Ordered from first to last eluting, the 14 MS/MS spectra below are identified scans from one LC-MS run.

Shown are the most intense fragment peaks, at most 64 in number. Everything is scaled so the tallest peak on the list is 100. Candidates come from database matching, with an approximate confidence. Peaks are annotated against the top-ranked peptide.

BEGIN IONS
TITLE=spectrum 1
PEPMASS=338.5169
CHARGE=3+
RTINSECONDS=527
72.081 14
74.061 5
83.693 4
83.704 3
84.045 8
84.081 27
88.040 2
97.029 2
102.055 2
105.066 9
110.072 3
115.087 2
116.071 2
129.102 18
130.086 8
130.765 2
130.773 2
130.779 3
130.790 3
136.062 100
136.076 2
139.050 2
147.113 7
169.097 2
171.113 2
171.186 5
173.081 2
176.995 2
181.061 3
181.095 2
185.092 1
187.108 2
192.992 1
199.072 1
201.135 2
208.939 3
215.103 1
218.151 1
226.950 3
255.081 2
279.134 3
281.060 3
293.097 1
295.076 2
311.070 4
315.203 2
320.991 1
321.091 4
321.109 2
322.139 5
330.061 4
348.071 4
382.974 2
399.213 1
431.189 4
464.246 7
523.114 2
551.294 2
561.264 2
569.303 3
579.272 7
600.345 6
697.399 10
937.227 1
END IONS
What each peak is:
| m/z | ion |
|---|---|
| 147.113 | y_1+ +K |
| 74.061 | y_1++ |
| 218.151 | y_2+ +A |
| 315.203 | y_3+ +P |
| 600.345 | y_5+ +ER |
| 697.399 | y_6+ +P |
| 129.102 | y_1-H2O+ |
| 130.086 | y_1-NH3+ |
| 199.072 | b_2-NH3+ |
| 84.045 | Imm-E-H2O |
| 84.081 | Imm-K-NH3 |
| 102.055 | Imm-E |
Shortlist:
  SQTPERPAK 0.90
Intensity explained: 27%
Bonds covered: 5 of 8
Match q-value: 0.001

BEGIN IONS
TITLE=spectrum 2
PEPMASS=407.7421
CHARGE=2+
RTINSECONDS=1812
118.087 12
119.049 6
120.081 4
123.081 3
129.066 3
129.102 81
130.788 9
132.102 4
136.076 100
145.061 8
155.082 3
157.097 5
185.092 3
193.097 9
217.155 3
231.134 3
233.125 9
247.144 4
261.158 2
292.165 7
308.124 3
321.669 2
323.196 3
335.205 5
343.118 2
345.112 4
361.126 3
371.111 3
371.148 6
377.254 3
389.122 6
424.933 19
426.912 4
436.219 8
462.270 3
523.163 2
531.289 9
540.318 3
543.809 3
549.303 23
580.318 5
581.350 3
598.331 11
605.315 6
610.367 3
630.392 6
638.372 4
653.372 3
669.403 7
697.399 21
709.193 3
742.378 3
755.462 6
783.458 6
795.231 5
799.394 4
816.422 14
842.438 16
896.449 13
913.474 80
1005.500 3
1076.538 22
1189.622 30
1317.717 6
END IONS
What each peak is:
| m/z | ion |
|---|---|
| 118.087 | y_1+ +V |
| 217.155 | y_2+ +V |
| 630.392 | y_6+ |
| 185.092 | b_2+ +SP |
| 598.331 | b_6+ |
| 697.399 | b_7+ +V |
| 580.318 | b_6-H2O+ |
| 157.097 | a_2+ |
| 669.403 | a_7+ |
Shortlist:
  SPVRGTVV 0.90
Intensity explained: 11%
Bonds covered: 3 of 7
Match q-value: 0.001
Protein match: Plasma alpha-L-fucosidase (FUCA2, Q9BTY2)
Organism: Homo sapiens

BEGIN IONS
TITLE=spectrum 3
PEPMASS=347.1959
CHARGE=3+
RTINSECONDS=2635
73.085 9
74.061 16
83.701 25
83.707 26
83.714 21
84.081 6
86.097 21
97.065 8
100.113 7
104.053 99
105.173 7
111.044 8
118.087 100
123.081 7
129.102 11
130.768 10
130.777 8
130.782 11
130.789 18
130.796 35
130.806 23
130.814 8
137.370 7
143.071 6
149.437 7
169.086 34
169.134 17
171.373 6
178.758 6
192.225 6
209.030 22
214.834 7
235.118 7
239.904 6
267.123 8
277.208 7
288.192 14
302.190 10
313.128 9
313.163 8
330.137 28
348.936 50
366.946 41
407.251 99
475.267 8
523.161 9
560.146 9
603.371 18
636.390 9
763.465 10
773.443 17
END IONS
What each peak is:
| m/z | ion |
|---|---|
| 118.087 | y_1+ +V |
| 407.251 | b_3+ +RIH |
| 603.371 | b_5+ +PV |
| 302.190 | b_5++ |
| 773.443 | b_7-H2O+ |
| 74.061 | Imm-T |
| 86.097 | Imm-L/I |
| 104.053 | Imm-M |
Shortlist:
  RIHPVSTMV 0.90
Intensity explained: 39%
Bonds covered: 3 of 8
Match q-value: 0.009
Protein match: L-lactate dehydrogenase B chain (LDHB, P07195)
Organism: Homo sapiens

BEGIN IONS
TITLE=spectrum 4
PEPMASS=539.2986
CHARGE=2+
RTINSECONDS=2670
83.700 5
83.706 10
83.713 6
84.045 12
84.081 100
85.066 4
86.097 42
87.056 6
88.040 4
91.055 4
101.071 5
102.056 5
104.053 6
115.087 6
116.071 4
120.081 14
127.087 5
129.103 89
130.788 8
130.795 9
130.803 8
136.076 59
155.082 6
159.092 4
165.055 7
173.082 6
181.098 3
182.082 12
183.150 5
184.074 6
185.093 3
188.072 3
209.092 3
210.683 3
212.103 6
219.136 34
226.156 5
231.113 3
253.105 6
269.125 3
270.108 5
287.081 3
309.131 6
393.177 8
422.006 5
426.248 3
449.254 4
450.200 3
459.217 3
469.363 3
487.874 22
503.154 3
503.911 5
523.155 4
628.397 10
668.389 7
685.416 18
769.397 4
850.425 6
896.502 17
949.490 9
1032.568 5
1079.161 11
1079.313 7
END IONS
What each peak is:
| m/z | ion |
|---|---|
| 182.082 | y_1+ +Y |
| 393.177 | y_3+ +PN |
| 450.200 | y_4+ +G |
| 850.425 | y_7+ +RIM |
| 949.490 | y_8+ +V |
| 628.397 | b_5+ |
| 685.416 | b_6+ +G |
| 896.502 | b_8+ +PN |
| 668.389 | b_6-NH3+ |
| 269.125 | int GPN |
| 84.081 | Imm-K-NH3 |
| 86.097 | Imm-L/I |
| 87.056 | Imm-N |
| 104.053 | Imm-M |
| 136.076 | Imm-Y |
Shortlist:
  KVRIMGPNY 0.99
Intensity explained: 44%
Bonds covered: 5 of 8
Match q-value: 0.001
Protein match: Elongation factor 2 (EEF2, P13639)
Organism: Homo sapiens

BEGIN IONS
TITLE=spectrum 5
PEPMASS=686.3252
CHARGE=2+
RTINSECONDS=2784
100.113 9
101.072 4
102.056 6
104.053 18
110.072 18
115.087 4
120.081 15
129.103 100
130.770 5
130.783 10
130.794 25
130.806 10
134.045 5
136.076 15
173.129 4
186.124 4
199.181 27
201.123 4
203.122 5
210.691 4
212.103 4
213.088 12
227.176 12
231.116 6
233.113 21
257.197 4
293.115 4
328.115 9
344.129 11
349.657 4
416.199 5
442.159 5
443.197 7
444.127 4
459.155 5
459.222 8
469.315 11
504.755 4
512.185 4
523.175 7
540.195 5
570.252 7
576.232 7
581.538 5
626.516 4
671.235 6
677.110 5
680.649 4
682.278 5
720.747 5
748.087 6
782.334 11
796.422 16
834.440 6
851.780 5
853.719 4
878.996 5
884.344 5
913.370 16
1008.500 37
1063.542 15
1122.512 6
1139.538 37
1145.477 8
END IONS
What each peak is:
| m/z | ion |
|---|---|
| 134.045 | y_1+ +D |
| 233.113 | y_2+ +V |
| 576.232 | y_5+ +PDM |
| 1145.477 | y_10+ |
| 227.176 | b_2+ +IL |
| 469.315 | b_4+ +KN |
| 796.422 | b_7+ +PDD |
| 1008.500 | b_9+ +PD |
| 504.755 | b_9++ |
| 1139.538 | b_10+ +M |
| 1122.512 | b_10-NH3+ |
| 199.181 | a_2+ |
| 328.115 | int PDD |
| 344.129 | int PDM |
| 442.159 | int NPDD |
| 443.197 | int PDMV |
| 459.155 | int DPDM |
| 540.195 | int PDDPD |
| 671.235 | int PDDPDM |
| 104.053 | Imm-M |
Shortlist:
  ILKNPDDPDMVD 0.99
Intensity explained: 39%
Bonds covered: 6 of 11
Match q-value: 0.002
Protein match: Filaggrin (FLG, P20930)
Organism: Homo sapiens

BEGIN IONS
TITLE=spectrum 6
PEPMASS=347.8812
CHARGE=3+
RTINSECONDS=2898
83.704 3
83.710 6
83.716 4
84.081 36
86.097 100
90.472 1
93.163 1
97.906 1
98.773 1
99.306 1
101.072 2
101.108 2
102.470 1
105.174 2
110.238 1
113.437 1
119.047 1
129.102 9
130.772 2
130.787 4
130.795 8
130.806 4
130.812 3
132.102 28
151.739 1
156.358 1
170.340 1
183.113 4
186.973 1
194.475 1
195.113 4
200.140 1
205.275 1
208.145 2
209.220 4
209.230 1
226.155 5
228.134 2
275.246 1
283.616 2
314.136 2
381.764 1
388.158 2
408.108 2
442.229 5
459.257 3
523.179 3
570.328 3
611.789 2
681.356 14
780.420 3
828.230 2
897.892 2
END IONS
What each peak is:
| m/z | ion |
|---|---|
| 132.102 | y_1+ +L |
| 226.155 | b_2+ +KP |
| 442.229 | b_4+ +SE |
| 570.328 | b_5+ +K |
| 208.145 | b_2-H2O+ |
| 101.108 | a_1+ |
| 200.140 | int QV-CO |
| 228.134 | int QV |
| 314.136 | int PSE |
| 84.081 | Imm-K-NH3 |
| 86.097 | Imm-L/I |
| 101.072 | Imm-Q |
Shortlist:
  KPSEKIQVL 0.90
Intensity explained: 62%
Bonds covered: 4 of 8
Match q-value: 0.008
Protein match: Platelet glycoprotein 4 (CD36, P16671)
Organism: Homo sapiens

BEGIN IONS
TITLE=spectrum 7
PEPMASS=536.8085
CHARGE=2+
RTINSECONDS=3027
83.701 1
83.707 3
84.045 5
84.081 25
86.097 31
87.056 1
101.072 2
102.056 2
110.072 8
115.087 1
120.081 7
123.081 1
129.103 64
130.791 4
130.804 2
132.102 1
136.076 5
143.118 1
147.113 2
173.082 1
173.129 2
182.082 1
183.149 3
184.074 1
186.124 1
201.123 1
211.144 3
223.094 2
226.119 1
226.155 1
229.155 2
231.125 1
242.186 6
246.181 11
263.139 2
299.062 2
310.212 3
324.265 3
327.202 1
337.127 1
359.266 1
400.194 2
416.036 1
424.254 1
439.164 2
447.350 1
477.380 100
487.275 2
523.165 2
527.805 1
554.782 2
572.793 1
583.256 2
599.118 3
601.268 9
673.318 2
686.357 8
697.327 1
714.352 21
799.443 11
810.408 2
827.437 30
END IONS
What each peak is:
| m/z | ion |
|---|---|
| 246.181 | y_2+ +KV |
| 359.266 | y_3+ +L |
| 400.194 | b_3+ +RQD |
| 601.268 | b_5+ +NS |
| 714.352 | b_6+ +I |
| 827.437 | b_7+ +L |
| 229.155 | y_2-NH3+ |
| 583.256 | b_5-H2O+ |
| 697.327 | b_6-NH3+ |
| 810.408 | b_7-NH3+ |
| 686.357 | a_6+ |
| 799.443 | a_7+ |
| 527.805 | precursor-H2O++ |
| 84.045 | Imm-Q-NH3 |
| 84.081 | Imm-K-NH3 |
| 86.097 | Imm-L/I |
| 87.056 | Imm-N |
| 101.072 | Imm-Q |
Shortlist:
  RQDNSILKV 0.98
Intensity explained: 40%
Bonds covered: 4 of 8
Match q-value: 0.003

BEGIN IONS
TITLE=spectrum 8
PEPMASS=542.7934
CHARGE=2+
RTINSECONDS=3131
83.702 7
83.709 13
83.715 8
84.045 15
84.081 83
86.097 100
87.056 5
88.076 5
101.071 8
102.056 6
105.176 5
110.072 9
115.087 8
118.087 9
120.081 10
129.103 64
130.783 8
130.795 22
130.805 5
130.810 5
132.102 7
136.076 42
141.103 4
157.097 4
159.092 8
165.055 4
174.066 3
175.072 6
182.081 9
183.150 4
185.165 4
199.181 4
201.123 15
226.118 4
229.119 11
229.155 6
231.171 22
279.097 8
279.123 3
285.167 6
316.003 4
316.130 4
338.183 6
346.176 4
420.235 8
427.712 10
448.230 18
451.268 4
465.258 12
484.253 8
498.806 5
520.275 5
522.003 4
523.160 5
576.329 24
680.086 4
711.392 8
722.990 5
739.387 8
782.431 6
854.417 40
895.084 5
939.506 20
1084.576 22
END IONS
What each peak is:
| m/z | ion |
|---|---|
| 118.087 | y_1+ +V |
| 231.171 | y_2+ +L |
| 285.167 | b_2+ +RQ |
| 448.230 | b_3+ +Y |
| 576.329 | b_4+ +K |
| 739.387 | b_5+ +Y |
| 854.417 | b_6+ +D |
| 427.712 | b_6++ |
| 484.253 | b_7++ +L |
| 420.235 | a_3+ |
| 711.392 | a_5+ |
| 1084.576 | precursor+ |
| 520.275 | int KYDL |
| 84.045 | Imm-Q-NH3 |
| 84.081 | Imm-K-NH3 |
| 86.097 | Imm-L/I |
| 101.071 | Imm-Q |
| 136.076 | Imm-Y |
Shortlist:
  RQYKYDLV 0.99
Intensity explained: 54%
Bonds covered: 6 of 7
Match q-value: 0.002
Protein match: GPI-anchor transamidase component GPAA1 (GPAA1, O43292)
Organism: Homo sapiens

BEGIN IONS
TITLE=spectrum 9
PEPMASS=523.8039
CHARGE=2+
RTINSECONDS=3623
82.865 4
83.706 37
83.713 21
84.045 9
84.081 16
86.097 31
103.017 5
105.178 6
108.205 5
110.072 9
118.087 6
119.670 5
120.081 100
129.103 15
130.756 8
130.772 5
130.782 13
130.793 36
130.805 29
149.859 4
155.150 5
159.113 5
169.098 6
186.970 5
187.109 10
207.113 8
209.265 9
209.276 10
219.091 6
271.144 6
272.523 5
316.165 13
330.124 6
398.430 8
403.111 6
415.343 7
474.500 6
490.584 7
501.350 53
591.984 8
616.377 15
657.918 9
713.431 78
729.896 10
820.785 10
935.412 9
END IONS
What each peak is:
| m/z | ion |
|---|---|
| 118.087 | y_1+ +V |
| 501.350 | y_4+ +VRK |
| 616.377 | y_5+ +D |
| 713.431 | y_6+ +P |
| 187.109 | b_2+ +VS |
| 169.098 | b_2-H2O+ |
| 316.165 | b_3-H2O+ |
| 159.113 | a_2+ |
| 84.081 | Imm-K-NH3 |
| 120.081 | Imm-F |
Shortlist:
  VSFPDVRKV 0.99
Intensity explained: 44%
Bonds covered: 5 of 8
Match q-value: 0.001
Protein match: Neuronal growth regulator 1 (NEGR1, Q7Z3B1)
Organism: Homo sapiens

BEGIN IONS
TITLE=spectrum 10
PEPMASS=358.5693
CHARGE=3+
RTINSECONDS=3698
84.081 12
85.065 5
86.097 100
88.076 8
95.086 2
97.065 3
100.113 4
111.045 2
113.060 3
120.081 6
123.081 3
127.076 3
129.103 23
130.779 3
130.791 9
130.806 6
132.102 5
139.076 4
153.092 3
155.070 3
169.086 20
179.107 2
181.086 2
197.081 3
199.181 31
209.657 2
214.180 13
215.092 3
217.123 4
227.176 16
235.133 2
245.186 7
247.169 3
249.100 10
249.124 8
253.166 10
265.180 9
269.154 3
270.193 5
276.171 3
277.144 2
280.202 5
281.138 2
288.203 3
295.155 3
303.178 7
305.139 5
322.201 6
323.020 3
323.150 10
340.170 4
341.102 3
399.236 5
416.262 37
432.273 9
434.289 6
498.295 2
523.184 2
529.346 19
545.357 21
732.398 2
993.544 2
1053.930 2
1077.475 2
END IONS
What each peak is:
| m/z | ion |
|---|---|
| 132.102 | y_1+ +L |
| 288.203 | y_2+ +R |
| 416.262 | y_3+ +Q |
| 529.346 | y_4+ +I |
| 265.180 | y_4++ |
| 270.193 | b_2+ +IR |
| 545.357 | b_4+ +FK |
| 399.236 | y_3-NH3+ |
| 253.166 | b_2-NH3+ |
| 276.171 | int FK |
| 432.273 | int RFK |
| 84.081 | Imm-K-NH3 |
| 86.097 | Imm-L/I |
| 120.081 | Imm-F |
Shortlist:
  IRFKIQRL 0.99
Intensity explained: 46%
Bonds covered: 5 of 7
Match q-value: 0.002
Protein match: F-box only protein 46 (FBXO46, Q6PJ61)
Organism: Homo sapiens

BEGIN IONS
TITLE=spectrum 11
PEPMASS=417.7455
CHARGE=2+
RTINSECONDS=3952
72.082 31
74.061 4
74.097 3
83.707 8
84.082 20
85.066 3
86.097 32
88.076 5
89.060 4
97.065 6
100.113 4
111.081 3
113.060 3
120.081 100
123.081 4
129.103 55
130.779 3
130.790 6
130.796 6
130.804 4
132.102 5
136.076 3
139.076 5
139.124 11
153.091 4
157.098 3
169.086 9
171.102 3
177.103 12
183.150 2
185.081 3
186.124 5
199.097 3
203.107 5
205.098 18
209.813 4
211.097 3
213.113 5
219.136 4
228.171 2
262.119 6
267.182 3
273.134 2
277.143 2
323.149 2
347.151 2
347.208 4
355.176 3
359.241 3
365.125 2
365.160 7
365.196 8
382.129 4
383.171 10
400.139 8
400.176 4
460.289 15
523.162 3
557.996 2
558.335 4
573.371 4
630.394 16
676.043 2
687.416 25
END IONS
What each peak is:
| m/z | ion |
|---|---|
| 132.102 | y_1+ +L |
| 359.241 | y_3+ +RA |
| 460.289 | y_4+ +T |
| 573.371 | y_5+ +L |
| 630.394 | y_6+ +G |
| 687.416 | y_7+ +G |
| 205.098 | b_2+ +FG |
| 262.119 | b_3+ +G |
| 177.103 | a_2+ |
| 74.061 | Imm-T |
| 86.097 | Imm-L/I |
| 120.081 | Imm-F |
Shortlist:
  FGGLTRAL 0.99
Intensity explained: 43%
Bonds covered: 6 of 7
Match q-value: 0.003
Protein match: RNA exonuclease 4 (REXO4, Q9GZR2)
Organism: Homo sapiens

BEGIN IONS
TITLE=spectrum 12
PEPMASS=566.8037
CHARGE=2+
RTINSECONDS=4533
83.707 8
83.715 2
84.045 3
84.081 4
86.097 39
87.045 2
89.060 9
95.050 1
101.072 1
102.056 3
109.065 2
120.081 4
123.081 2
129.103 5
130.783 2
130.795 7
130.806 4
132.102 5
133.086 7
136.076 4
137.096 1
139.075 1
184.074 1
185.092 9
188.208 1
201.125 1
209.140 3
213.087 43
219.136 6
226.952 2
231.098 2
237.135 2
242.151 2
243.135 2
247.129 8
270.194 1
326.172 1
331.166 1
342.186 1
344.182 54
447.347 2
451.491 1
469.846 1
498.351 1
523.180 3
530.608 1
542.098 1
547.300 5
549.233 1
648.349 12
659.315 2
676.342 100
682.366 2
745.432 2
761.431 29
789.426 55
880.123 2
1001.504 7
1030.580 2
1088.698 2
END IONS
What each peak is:
| m/z | ion |
|---|---|
| 132.102 | y_1+ +I |
| 247.129 | y_2+ +D |
| 344.182 | y_3+ +P |
| 270.194 | b_2+ +RI |
| 547.300 | b_4+ +YN |
| 676.342 | b_5+ +E |
| 789.426 | b_6+ +I |
| 1001.504 | b_8+ +PD |
| 326.172 | y_3-H2O+ |
| 659.315 | b_5-NH3+ |
| 648.349 | a_5+ |
| 761.431 | a_6+ |
| 185.092 | int PD-CO |
| 213.087 | int PD |
| 243.135 | int EI |
| 84.045 | Imm-E-H2O |
| 86.097 | Imm-L/I |
| 102.056 | Imm-E |
| 136.076 | Imm-Y |
Shortlist:
  RIYNEIPDI 0.99
Intensity explained: 78%
Bonds covered: 6 of 8
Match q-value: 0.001
Protein match: Programmed cell death protein 4 (PDCD4, Q53EL6)
Organism: Homo sapiens

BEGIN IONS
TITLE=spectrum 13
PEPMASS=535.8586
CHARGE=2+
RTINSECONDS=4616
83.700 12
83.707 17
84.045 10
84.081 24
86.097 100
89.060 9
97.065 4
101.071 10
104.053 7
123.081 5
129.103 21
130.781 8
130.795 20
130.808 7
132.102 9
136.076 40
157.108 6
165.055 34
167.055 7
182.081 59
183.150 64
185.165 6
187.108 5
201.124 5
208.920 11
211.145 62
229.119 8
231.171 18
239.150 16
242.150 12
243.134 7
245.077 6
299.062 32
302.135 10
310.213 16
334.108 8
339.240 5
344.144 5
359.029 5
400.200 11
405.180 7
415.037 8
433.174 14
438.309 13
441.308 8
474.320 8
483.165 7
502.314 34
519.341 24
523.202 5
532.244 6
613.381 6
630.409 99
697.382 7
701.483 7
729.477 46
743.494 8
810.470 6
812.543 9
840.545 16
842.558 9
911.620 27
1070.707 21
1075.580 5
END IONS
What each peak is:
| m/z | ion |
|---|---|
| 132.102 | y_1+ +L |
| 231.171 | y_2+ +V |
| 441.308 | y_4+ +PL |
| 502.314 | b_4+ |
| 630.409 | b_5+ +K |
| 840.545 | b_7+ +PL |
| 239.150 | b_2-NH3+ |
| 613.381 | b_5-NH3+ |
| 474.320 | a_4+ |
| 1070.707 | precursor+ |
| 310.213 | int PLV |
| 339.240 | int KPL |
| 438.309 | int VKPL |
| 84.081 | Imm-K-NH3 |
| 86.097 | Imm-L/I |
Shortlist:
  RVFVKPLVL 0.99
Intensity explained: 35%
Bonds covered: 4 of 8
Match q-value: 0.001
Protein match: Exportin-5 (XPO5, Q9HAV4)
Organism: Homo sapiens

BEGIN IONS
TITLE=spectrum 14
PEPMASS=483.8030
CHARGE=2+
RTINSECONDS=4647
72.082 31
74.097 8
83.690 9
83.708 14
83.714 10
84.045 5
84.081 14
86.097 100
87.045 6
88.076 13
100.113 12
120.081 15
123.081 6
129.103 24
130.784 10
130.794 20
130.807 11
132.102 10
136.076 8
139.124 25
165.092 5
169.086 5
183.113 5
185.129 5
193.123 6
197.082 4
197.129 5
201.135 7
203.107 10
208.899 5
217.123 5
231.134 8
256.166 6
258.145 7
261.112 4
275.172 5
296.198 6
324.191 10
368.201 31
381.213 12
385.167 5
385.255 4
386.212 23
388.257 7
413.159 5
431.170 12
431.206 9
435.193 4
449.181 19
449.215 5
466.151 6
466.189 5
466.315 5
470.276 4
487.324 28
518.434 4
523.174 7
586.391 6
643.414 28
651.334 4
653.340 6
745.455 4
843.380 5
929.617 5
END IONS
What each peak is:
| m/z | ion |
|---|---|
| 132.102 | y_1+ +I |
| 388.257 | y_3+ +KQ |
| 487.324 | y_4+ +V |
| 586.391 | y_5+ +V |
| 197.129 | b_2+ +PV |
| 381.213 | b_4+ +PS |
| 72.082 | Imm-V |
| 84.045 | Imm-Q-NH3 |
| 84.081 | Imm-K-NH3 |
| 86.097 | Imm-L/I |
Shortlist:
  PVPSVVKQI 0.95
Intensity explained: 31%
Bonds covered: 5 of 8
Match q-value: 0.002
Protein match: Ras-associated and pleckstrin homology domains-containing protein 1 (RAPH1, Q70E73)
Organism: Homo sapiens

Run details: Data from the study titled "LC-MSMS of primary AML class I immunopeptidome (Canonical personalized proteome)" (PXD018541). The sample under study is from Homo sapiens. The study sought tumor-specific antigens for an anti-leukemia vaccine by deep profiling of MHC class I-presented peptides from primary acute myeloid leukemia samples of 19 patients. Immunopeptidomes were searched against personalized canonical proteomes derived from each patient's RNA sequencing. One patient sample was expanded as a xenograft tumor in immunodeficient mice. Recorded for this sample: material: leukemic blasts; clinical group: acute myeloid leukemia; extract: MHC class I peptides. Note that the peptides were measured with no protease digestion. MS/MS acquired on Q Exactive HF.